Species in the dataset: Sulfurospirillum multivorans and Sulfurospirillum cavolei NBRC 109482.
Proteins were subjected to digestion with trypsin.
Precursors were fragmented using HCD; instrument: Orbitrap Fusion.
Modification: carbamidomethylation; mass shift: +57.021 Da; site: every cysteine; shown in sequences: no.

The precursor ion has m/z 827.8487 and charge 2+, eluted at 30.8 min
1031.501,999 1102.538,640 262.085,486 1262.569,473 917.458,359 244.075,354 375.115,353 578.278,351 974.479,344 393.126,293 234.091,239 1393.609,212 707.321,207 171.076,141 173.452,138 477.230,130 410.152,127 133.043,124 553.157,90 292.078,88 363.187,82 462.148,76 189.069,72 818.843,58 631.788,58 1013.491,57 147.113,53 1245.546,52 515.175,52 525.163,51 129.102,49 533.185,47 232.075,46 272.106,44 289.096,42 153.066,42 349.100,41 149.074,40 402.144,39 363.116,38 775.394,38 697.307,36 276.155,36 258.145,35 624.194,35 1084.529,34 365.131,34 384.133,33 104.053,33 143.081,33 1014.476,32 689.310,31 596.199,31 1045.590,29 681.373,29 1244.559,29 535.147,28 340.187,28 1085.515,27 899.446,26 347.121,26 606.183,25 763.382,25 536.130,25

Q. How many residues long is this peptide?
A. 15 residues in total.

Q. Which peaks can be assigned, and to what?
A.
| m/z | ion |
|---|---|
| 147.11 | y1 |
| 276.16 | y2 |
| 363.19 | y3 |
| 477.23 | y4 |
| 578.28 | y5 |
| 707.32 | y6 |
| 917.46 | y8 |
| 974.48 | y9 |
| 1031.50 | y10 |
| 1102.54 | y11 |
| 1262.57 | y12 |
| 631.79 | y12++ |
| 1393.61 | y13 |
| 697.31 | y13++ |
| 262.09 | b2 |
| 393.13 | b3 |
| 553.16 | b4 |
| 624.19 | b5 |
| 129.10 | y1-H2O |
| 258.15 | y2-H2O |
| 689.31 | y6-H2O |
| 899.45 | y8-H2O |
| 1013.49 | y10-H2O |
| 1014.48 | y10-NH3 |
| 1084.53 | y11-H2O |
| 1085.52 | y11-NH3 |
| 1244.56 | y12-H2O |
| 1245.55 | y12-NH3 |
| 244.08 | b2-H2O |
| 375.12 | b3-H2O |
| 535.15 | b4-H2O |
| 606.18 | b5-H2O |
| 133.04 | a1 |
| 234.09 | a2 |
| 365.13 | a3 |
| 525.16 | a4 |
| 596.20 | a5 |
| 818.84 | prec-H2O++ |
| 232.08 | int(CA) |
| 289.10 | int(CAG) |
| 292.08 | int(MC) |
| 340.19 | int(PLE) |
| 363.12 | int(MCA) |
| 104.05 | imm(M) |

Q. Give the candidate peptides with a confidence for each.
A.
1. CTMCAGGPLETNSEK [confident, 99%]

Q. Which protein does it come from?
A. Formate dehydrogenase (CFH80_07255, A0A2D3WE56, Sulfurospirillum cavolei), residues 122 to 136 (not unique: other genes encoding it, 2).